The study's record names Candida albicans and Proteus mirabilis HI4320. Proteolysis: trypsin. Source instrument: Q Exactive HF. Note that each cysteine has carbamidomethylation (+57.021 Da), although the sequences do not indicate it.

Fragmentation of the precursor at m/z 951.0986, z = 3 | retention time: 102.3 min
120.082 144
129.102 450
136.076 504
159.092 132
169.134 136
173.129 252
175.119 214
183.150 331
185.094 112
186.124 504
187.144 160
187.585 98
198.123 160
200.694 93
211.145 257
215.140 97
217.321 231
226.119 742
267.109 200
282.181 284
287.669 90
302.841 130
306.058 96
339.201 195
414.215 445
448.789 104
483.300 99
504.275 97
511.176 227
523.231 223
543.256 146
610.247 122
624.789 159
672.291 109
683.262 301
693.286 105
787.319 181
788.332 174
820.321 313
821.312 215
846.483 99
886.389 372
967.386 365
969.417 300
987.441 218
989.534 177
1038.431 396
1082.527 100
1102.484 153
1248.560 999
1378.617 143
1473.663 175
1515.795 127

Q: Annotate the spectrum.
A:
y_1: 175.119
y_4: 523.231
y_5: 683.262
y_6: 820.321
y_7: 967.386
y_8: 1038.431
y_10: 1248.560
y_10++: 624.789
y_12: 1473.663
b_3: 414.215
b_4: 543.256
b_5: 672.291
b_6: 787.319
b_7: 886.389
b_8: 987.441
b_11: 1378.617
b_9-H2O: 1082.527
int PI-CO: 183.150
int TL-CO: 187.144
int PQ-CO: 198.123
int PI: 211.145
int TL: 215.140
int PQ: 226.119
int HE: 267.109
int PIA: 282.181
int QPI: 339.201
int HEED: 511.176
immonium F: 120.082
immonium Y: 136.076

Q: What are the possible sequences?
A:
1. LYHEEDVTLYDPQPIAFHCTCSR | almost certain, 99%

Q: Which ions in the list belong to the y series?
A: y1, y4, y5, y6, y7, y8, y10 and y12.

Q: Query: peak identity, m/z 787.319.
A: The peak at m/z 787.319 is the ion b_6, which here means the first 6 residues (LYHEED), charge 1+.